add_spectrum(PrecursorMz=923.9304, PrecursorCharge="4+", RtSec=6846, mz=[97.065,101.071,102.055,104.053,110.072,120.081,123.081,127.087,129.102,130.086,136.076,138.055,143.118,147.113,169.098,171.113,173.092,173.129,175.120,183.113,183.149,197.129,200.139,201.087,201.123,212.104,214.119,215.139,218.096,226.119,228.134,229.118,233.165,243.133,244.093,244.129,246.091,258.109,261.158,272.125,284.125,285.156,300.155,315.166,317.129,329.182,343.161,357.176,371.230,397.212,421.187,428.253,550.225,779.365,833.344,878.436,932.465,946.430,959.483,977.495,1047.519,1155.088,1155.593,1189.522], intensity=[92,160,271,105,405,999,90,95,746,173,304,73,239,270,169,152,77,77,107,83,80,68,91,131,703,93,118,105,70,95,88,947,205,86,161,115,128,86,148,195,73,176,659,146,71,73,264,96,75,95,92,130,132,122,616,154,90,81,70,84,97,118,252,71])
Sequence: VEAVNMAEGIIHDTETKMEEFKDQLPADEC(+57.02)NK picked at isotope +1 90%
Chemical formula: C155H247N41O57S3
Matched intensity: 69%
Neutral mass: 3691.692 Da (M+1 peak)
Ions assigned:
101.071	imm(Q)
102.055	imm(E)
104.053	imm(M)
110.072	imm(H)
120.081	imm(F)
129.102	y1-18
130.086	y1-17
143.118	internal-AV-28
147.113	y1
169.098	internal-PA
171.113	internal-AV
173.092	internal-EA-28
201.087	internal-EA
201.123	a2
214.119	internal-VN
218.096	internal-NM-28
229.118	b2
244.093	internal-DQ
244.129	y2-17
246.091	internal-NM
258.109	internal-AEG
261.158	y2
284.125	internal-PAD
285.156	internal-AVN
300.155	b3
317.129	internal-NMA
357.176	internal-DQL
421.187	y3
550.225	y4
833.344	y7
946.430	y8
1189.522	y10

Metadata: Species sampled: Homo sapiens. The sample was digested using trypsin. Precursors were fragmented using HCD.